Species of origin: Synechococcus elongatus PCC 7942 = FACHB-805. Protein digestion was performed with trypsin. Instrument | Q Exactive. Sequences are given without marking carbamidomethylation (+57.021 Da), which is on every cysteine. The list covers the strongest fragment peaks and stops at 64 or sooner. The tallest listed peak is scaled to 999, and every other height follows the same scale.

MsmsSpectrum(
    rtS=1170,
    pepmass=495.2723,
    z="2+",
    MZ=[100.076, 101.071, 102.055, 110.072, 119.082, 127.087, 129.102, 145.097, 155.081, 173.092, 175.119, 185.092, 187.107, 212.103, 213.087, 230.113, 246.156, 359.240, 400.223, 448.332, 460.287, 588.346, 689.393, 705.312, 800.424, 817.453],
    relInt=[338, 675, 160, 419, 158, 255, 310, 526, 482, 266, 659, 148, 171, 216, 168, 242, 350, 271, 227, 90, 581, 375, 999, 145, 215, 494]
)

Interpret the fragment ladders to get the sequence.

The precursor is at m/z 495.2723, its charge is 2+, and its neutral mass is 988.530 Da.

y series, reading in from the C-terminus, initial value water plus a proton (19.018):
y1 175.119: +156.101 = R
y2 246.156: +71.037 = A
y3 359.240: +113.084 = L/I
y4 460.287: +101.047 = T
y5 588.346: +128.059 = Q
y6 689.393: +101.047 = T
y7 817.453: +128.060 = Q
From the last y ion to the intact peptide (MH+): 172.08 = possibly A + T

So far the sequence reads {172.08}QTQTLAR, with masses in place of the unread parts. L = Leu or Ile.

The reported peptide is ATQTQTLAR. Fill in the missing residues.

172.08: AT, 172.085 by calculation
Total: 988.530 Da calculated, 988.530 Da from the precursor.

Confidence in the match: secure
Peak annotations: 101.071 immonium Q, 145.097 a2, 155.081 b2-H2O, 173.092 b2, 175.119 y1, 212.103 internal TQ-H2O, 230.113 internal TQ, 246.156 y2, 359.240 y3, 400.223 y7-H2O++, 460.287 y4, 588.346 y5, 689.393 y6, 800.424 y7-NH3, 817.453 y7